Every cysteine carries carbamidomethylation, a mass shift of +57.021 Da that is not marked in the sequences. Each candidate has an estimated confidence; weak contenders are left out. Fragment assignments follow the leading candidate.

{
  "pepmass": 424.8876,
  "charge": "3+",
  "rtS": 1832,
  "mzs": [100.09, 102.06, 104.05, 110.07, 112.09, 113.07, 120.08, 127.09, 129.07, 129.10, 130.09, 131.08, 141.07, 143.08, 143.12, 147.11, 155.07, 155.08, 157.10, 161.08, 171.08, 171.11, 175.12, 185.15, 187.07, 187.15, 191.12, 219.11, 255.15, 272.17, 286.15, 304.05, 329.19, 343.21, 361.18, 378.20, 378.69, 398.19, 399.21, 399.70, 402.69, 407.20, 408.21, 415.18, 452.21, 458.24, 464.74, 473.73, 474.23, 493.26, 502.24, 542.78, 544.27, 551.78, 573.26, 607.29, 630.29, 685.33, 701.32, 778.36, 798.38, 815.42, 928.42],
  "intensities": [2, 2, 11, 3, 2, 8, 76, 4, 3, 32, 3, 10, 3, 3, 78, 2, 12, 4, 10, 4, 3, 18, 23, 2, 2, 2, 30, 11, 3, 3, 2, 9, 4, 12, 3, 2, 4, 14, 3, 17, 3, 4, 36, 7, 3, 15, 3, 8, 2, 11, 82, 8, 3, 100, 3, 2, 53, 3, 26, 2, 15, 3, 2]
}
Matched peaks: 551.78 = y10 2+; 502.24 = y9 2+; 143.12 = a2; 408.21 = y7 2+; 129.10 = int VG-CO; 175.12 = y1; 171.11 = b2; 399.70 = y7-NH3 2+; 798.38 = y7-NH3; 458.24 = b5; 104.05 = immonium M; 157.10 = int VG; 473.73 = y8 2+; 685.33 = y6-NH3; 171.08 = int P[Oxidation]G; 361.18 = y3; 815.42 = y7; 399.21 = y7-H2O 2+; 143.08 = int P[Oxidation]G-CO; 187.07 = int GE; 286.15 = y2-H2O; 102.06 = immonium E; 112.09 = immonium R-NH3
Top candidate: GIVGMP[Oxidation]GQRGER (75%)

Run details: Sample from Mus musculus. Enzymatic digestion was performed using trypsin. The spectra come from Q Exactive HF, and fragmentation was by HCD.